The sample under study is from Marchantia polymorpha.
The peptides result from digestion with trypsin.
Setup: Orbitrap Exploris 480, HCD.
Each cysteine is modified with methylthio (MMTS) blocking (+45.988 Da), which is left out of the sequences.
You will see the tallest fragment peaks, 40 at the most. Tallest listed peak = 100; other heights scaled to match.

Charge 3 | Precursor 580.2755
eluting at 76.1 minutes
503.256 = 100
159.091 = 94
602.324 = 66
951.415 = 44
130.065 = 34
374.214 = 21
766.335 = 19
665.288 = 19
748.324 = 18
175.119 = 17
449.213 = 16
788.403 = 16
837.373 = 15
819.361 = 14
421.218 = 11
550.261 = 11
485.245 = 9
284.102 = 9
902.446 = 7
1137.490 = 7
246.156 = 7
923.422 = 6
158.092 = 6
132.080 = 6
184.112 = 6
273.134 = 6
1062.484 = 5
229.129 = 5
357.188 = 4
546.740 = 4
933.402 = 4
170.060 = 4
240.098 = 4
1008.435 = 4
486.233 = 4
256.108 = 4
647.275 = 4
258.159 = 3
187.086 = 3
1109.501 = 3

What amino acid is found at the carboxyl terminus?
It is arginine (R).

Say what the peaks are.
175.119 y1 +R, 246.156 y2 +A, 374.214 y3 +Q, 503.256 y4 +E, 602.324 y5 +V, 788.403 y6 +W, 902.446 y7 +N, 449.213 b4, 550.261 b5 +T, 665.288 b6 +D, 766.335 b7 +T, 837.373 b8 +A, 951.415 b9 +N, 1137.490 b10 +W, 158.092 y1-NH3, 229.129 y2-NH3, 357.188 y3-NH3, 485.245 y4-H2O, 486.233 y4-NH3, 647.275 b6-H2O, 748.324 b7-H2O, 819.361 b8-H2O, 933.402 b9-H2O, 421.218 a4, 923.422 a9, 1109.501 a10, 159.091 imm W

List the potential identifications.
1) [Gln->pyro-Glu]-QSLHTDTANWVEQAR [high]

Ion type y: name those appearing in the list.
y1, y2, y3, y4, y5, y6 and y7.